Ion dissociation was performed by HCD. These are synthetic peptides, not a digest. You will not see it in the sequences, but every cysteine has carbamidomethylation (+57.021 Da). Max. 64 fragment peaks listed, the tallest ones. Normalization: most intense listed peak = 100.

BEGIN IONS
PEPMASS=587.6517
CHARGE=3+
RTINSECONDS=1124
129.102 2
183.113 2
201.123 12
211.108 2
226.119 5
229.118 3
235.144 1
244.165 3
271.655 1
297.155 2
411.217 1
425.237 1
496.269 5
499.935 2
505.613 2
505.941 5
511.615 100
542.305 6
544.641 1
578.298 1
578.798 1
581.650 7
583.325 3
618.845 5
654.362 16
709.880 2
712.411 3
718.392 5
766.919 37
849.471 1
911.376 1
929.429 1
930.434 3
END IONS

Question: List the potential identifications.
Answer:
1. EVPQAASKTHGLPQAAR, probability 0.99

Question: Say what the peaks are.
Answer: [(542.305, "y5"), (271.655, "y5^2+"), (712.411, "y7"), (849.471, "y8"), (425.237, "y8^2+"), (583.325, "y11^2+"), (618.845, "y12^2+"), (654.362, "y13^2+"), (718.392, "y14^2+"), (766.919, "y15^2+"), (511.615, "y15^3+"), (544.641, "y16^3+"), (229.118, "b2"), (709.880, "y14-NH3^2+"), (211.108, "b2-H2O"), (578.298, "b6-H2O"), (201.123, "a2"), (581.650, "precursor-H2O^3+"), (226.119, "internal-PQ"), (297.155, "internal-PQA")]